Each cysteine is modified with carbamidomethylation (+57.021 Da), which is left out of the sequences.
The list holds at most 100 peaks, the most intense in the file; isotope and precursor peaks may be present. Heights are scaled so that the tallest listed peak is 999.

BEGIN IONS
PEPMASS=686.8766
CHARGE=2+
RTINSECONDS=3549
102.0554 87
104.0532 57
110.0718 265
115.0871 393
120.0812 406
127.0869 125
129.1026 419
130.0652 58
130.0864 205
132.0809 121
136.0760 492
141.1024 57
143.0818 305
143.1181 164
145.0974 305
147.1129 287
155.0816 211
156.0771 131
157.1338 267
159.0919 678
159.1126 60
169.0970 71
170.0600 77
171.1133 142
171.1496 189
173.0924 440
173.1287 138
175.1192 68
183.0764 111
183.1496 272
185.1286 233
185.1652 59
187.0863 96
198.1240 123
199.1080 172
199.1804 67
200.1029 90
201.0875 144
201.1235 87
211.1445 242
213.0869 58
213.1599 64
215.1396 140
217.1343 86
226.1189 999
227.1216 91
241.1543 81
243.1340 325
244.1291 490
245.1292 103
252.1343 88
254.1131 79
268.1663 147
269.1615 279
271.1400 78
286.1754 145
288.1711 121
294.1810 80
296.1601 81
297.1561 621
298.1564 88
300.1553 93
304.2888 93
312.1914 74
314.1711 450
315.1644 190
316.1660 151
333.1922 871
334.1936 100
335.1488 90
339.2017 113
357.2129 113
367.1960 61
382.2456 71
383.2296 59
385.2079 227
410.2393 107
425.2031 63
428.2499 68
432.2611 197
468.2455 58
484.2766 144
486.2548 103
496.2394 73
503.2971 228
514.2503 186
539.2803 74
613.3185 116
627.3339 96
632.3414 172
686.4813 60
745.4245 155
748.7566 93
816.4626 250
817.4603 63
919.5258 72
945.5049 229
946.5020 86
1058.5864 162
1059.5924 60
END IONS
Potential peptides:
1) AATALEALEAVWK | almost certain, 99%
PTMs: none
Calculated mass: 1371.7398 Da
Intensity explained: 50%
Observed mass: 1371.739 Da
Order not shown by the fragments: none
Peak labels:
m/z 147.11: y1
m/z 333.19: y2
m/z 432.26: y3
m/z 503.30: y4
m/z 632.34: y5
m/z 745.42: y6
m/z 816.46: y7
m/z 945.50: y8
m/z 1058.59: y9
m/z 143.08: b2
m/z 244.13: b3
m/z 315.16: b4
m/z 428.25: b5
m/z 129.10: y1-H2O
m/z 130.09: y1-NH3
m/z 226.12: b3-H2O
m/z 297.16: b4-H2O
m/z 410.24: b5-H2O
m/z 539.28: b6-H2O
m/z 115.09: a2
m/z 268.17: TAL-H2O internal
m/z 286.18: TAL internal
m/z 296.16: ALE-H2O internal
m/z 300.16: EAV internal
m/z 314.17: ALE internal
m/z 357.21: ATAL internal
m/z 385.21: ALEA internal
m/z 102.06: E immonium
m/z 159.09: W immonium
m/z 227.12: b3-H2O iso1
m/z 298.16: b4-H2O iso1
m/z 334.19: y2 iso1
m/z 817.46: y7 iso1
m/z 946.50: y8 iso1
m/z 1059.59: y9 iso1

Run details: Taxonomy: Macrostomum lignano. The study identifies the proteins behind temporary adhesion in the flatworm Macrostomum lignano. Adhesive footprints from intact and tail-amputated worms, deglycosylated tail tissue, and lectin PNA pull-downs with blocked-lectin controls were analysed by LC-MS/MS after digestion with different proteases. The sample: strain: DV1. The enzyme used for digestion was trypsin. Spectra were recorded on Q Exactive using HCD fragmentation.